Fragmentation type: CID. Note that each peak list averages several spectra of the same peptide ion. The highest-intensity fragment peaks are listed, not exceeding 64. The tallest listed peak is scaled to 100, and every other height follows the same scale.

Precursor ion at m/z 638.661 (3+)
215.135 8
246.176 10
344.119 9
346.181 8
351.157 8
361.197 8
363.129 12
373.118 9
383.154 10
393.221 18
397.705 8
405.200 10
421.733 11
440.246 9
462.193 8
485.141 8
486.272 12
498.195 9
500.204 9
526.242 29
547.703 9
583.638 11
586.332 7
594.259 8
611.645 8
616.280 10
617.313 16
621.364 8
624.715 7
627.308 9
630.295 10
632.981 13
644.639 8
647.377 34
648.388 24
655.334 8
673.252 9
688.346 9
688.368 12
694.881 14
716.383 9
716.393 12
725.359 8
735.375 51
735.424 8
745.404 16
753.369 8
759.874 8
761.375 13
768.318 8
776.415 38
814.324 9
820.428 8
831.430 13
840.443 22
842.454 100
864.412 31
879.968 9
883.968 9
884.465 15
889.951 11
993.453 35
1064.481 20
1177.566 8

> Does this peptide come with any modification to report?
Yes, the following: oxidation on M1.

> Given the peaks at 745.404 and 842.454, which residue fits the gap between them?
The separation is 97.050, consistent with proline (P) at residue mass 97.053.

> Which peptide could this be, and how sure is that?
M[Oxidation]SQYFASLKPGDVVEVK, near certain

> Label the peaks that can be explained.
842.454 y8 | 776.415 y14 2+ | 840.443 y15 2+ | 745.404 y7 | 617.313 p-CH4SO 3+ | 884.465 y16 2+ M+1 | 694.881 y13 2+ | 632.981 p-NH3 3+ | 831.430 y15-H2O 2+ | 761.375 b14-H2O 2+ | 363.129 b3 | 688.368 y6 | 421.733 y8 2+ | 246.176 y2 | 814.324 b7-NH3 | 883.968 y16 2+ | 673.252 b5 | 621.364 y12 2+ | 462.193 b4-CH4SO